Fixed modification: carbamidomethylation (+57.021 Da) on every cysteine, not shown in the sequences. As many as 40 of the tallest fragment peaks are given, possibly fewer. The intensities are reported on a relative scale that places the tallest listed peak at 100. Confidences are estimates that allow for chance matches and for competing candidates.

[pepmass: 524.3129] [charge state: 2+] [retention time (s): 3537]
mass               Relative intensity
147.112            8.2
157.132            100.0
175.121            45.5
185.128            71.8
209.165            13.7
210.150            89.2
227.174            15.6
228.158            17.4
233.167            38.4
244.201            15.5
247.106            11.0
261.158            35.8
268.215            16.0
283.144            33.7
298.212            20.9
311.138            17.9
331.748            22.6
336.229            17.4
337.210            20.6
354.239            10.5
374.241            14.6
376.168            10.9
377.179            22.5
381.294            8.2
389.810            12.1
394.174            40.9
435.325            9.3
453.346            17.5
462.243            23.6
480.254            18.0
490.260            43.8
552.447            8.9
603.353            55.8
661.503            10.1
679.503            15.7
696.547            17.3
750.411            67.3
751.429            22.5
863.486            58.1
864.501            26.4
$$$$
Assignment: AILFLLSDR
Assignment confidence: very strong
Runners-up: nothing close
Mods: none
Molecular formula: C49H82N12O13
Calculated monoisotopic mass: 1046.6124 Da
Share of listed intensity explained: 52%
Bonds covered: 6 of 8
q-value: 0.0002
Interpreted peaks: 175.12 is y1 +R | 377.18 is y3 +SD | 490.26 is y4 +L | 603.35 is y5 +L | 750.41 is y6 +F | 863.49 is y7 +L | 185.13 is b2 +AI | 298.21 is b3 +L | 157.13 is a2 | 227.17 is internal-IL | 233.17 is internal-LF-CO | 261.16 is internal-LF | 374.24 is internal-ILF

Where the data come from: Species of origin: Homo sapiens. Recorded for this sample: material: seminal plasma; clinical group: healthy normozoospermic fertile. Digested with trypsin. MS used: Q Exactive HF.